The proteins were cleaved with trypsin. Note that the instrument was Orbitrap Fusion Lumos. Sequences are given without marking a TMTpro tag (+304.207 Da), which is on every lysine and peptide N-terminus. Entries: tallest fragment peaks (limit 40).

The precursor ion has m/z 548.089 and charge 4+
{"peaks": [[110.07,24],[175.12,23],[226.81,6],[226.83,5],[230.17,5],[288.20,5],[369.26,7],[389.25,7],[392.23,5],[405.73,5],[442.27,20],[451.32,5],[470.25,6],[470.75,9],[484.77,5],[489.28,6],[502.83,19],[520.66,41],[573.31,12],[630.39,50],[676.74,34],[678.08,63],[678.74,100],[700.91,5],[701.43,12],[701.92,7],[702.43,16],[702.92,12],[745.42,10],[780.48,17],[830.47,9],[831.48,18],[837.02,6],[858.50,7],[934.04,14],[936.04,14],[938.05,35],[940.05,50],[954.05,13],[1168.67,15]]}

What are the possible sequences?
KQRPVNLDLQTIR
Match probability: 0.99
Other contenders: nothing close

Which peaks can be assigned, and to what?
- 175.12: y1
- 288.20: y2
- 369.26: b1++
- 389.25: y3
- 502.83: b3-NH3++
- 520.66: b8+++
- 630.39: y5
- 745.42: y6
- 780.48: b8++
- 837.02: b9++
- 858.50: y7
- 1168.67: y10